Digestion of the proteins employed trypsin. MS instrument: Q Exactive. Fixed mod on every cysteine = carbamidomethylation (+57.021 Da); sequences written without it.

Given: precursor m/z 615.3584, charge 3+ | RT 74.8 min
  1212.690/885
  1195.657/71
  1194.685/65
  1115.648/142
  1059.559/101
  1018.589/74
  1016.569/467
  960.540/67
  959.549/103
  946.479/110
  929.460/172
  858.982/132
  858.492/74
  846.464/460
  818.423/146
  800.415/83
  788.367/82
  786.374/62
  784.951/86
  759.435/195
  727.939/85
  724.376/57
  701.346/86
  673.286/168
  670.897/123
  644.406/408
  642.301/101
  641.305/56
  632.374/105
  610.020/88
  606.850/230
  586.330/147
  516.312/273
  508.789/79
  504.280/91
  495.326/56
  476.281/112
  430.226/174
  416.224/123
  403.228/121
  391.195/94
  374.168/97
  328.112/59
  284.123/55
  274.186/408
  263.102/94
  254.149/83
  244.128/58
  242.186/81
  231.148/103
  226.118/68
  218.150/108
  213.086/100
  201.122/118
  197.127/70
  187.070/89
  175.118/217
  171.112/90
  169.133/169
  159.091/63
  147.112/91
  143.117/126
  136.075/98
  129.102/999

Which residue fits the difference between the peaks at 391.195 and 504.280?
The gap is 113.085, which matches leucine or isoleucine (L/I), residue mass 113.084.

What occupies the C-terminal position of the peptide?
Arginine (R).

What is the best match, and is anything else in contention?
- KFDIKPVGLSDKLEVR: firm

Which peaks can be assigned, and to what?
1212.690 is y11, 1016.569 is y9, 846.464 is y7, 644.406 is y5, 274.186 is y2, 516.312 is y4, 606.850 is y11(2+), 175.118 is y1, 759.435 is y6, 169.133 is int. PV-28, 143.117 is int. GL-28, 670.897 is y12(2+), 403.228 is y3, 201.122 is int. LS, 632.374 is b5, 959.549 is y8, 374.168 is b3-17, 263.102 is int. FD, 391.195 is b3, 504.280 is b4, 171.112 is int. GL, 784.951 is y14(2+), 254.149 is int. PVG, 242.186 is int. IK, 508.789 is y9(2+), 858.492 is y15(2+), 1195.657 is y11-17, 197.127 is int. PV, 1194.685 is y11-18, 244.128 is b4-17(2+)

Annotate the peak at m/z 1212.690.
m/z 1212.690 is y11: the last 11 residues (PVGLSDKLEVR), charge 1+.

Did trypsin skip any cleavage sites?
No cut occurred after K1 and K12, so the count is 2.